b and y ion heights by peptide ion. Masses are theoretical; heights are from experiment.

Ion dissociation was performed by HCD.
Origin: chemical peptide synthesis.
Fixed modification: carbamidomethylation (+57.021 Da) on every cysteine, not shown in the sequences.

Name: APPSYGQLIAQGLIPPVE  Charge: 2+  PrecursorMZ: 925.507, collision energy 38
(148.060,0.015) <y1>
(169.097,0.020) <b2>
(247.129,0.057) <y2>
(266.150,0.006) <b3>
(344.182,0.294) <y3>
(353.182,0.010) <b4>
(441.234,1.000) <y4>
(516.245,0.012) <b5>
(554.318,0.006) <y5>
(573.267,0.008) <b6>
(701.325,0.030) <b7>
(814.409,0.055) <b8>
(927.493,0.053) <b9>
(998.531,0.019) <b10>
(1126.589,0.006) <b11>
(1183.611,0.015) <b12>
(1296.695,0.011) <b13>
(1409.779,0.005) <b14>

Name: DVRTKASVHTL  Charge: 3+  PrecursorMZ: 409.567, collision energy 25
(132.102,0.085) <y1>
(215.103,0.044) <b2>
(233.150,0.268) <y2>
(278.658,0.005) <y5^2>
(300.677,0.047) <b5^2>
(314.177,0.052) <y6^2>
(336.195,0.190) <b6^2>
(370.208,0.074) <y3>
(378.224,0.011) <y7^2>
(379.711,0.018) <b7^2>
(428.748,0.021) <y8^2>
(429.246,0.051) <b8^2>
(469.277,0.050) <y4>
(472.251,0.064) <b4>
(497.775,1.000) <b9^2>
(506.799,0.149) <y9^2>
(548.299,0.248) <b10^2>
(556.309,0.207) <y5>
(600.346,0.173) <b5>
(627.346,0.161) <y6>
(671.383,0.011) <b6>
(758.416,0.004) <b7>
(857.484,0.025) <b8>

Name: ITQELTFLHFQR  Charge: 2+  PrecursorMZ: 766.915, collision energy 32
(175.119,0.152) <y1>
(215.139,0.139) <b2>
(303.178,0.139) <y2>
(343.198,0.074) <b3>
(424.232,0.032) <y6^2>
(450.246,0.344) <y3>
(472.240,0.318) <b4>
(474.756,0.059) <y7^2>
(531.298,0.056) <y8^2>
(585.324,0.036) <b5>
(587.305,0.654) <y4>
(595.819,0.058) <y9^2>
(659.849,0.092) <y10^2>
(679.859,0.013) <b11^2>
(686.372,0.021) <b6>
(700.389,0.437) <y5>
(710.373,0.226) <y11^2>
(833.440,0.026) <b7>
(847.457,0.576) <y6>
(946.524,0.011) <b8>
(948.505,1.000) <y7>
(1061.589,0.611) <y8>
(1083.583,0.026) <b9>
(1190.632,0.499) <y9>
(1230.652,0.008) <b10>
(1318.690,0.231) <y10>
(1358.710,0.015) <b11>
(1419.738,0.064) <y11>

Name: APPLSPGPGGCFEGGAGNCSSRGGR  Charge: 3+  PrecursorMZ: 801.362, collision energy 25
(169.097,0.241) <b2>
(266.150,0.073) <b3>
(379.234,0.088) <b4>
(466.266,0.301) <b5>
(779.358,0.030) <y7>
(891.873,0.047) <y18^2>
(920.384,0.049) <y19^2>
(968.910,1.000) <y20^2>
(1012.427,0.308) <y21^2>
(1068.969,0.079) <y22^2>
(1117.495,0.818) <y23^2>

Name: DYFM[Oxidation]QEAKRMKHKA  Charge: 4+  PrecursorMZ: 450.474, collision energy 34
(218.150,0.636) <y2>
(242.156,0.049) <y4^2>
(279.098,0.210) <b2>
(323.864,0.100) <y8^3>
(355.209,0.237) <y3>
(385.726,0.076) <y6^2>
(409.564,0.037) <y10^3>
(449.774,0.129) <y7^2>
(458.576,0.521) <y11^3>
(485.292,0.312) <y8^2>
(507.599,1.000) <y12^3>
(549.814,0.371) <y9^2>
(613.843,0.719) <y10^2>
(614.344,0.606) <y5>
(687.361,0.436) <y11^2>